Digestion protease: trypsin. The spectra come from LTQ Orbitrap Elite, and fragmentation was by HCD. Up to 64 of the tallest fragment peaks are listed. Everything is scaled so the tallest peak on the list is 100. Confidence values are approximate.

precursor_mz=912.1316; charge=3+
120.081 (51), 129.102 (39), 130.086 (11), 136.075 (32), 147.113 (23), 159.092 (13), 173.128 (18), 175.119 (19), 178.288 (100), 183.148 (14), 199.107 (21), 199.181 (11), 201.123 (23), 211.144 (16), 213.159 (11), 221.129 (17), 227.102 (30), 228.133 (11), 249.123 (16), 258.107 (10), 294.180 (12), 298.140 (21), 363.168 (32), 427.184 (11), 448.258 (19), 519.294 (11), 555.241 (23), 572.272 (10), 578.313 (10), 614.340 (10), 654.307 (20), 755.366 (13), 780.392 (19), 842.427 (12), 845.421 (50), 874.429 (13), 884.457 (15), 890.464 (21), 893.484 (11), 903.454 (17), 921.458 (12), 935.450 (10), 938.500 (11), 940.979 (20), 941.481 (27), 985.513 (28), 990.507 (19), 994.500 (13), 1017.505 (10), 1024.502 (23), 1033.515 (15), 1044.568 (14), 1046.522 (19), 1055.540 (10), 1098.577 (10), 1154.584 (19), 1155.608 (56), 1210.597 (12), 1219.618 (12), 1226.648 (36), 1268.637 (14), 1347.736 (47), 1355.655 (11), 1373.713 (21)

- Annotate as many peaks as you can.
  - 147.113: y1
- 448.258: y4
- 519.294: y5
- 884.457: y8
- 985.513: y9
- 1098.577: y10
- 1155.608: y11
- 578.313: y11^2+
- 1226.648: y12
- 1373.713: y13
- 890.464: y17^2+
- 940.979: y18^2+
- 990.507: y19^2+
- 1154.584: y22^2+
- 845.421: y24^3+
- 874.429: y25^3+
- 201.123: b2
- 755.366: b7
- 129.102: y1-18
- 130.086: y1-17
- 1210.597: y23-17^2+
- 173.128: a2
- 298.140: int PEA
- 427.184: int PEAE
- 555.241: int PEAEQ
- 654.307: int PEAEQV
- 120.081: imm(F)
- 941.481: y18^2+ 13C

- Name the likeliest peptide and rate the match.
  1) LSPEAEQVTFSTAFAGLTDHLAMGLK (secure)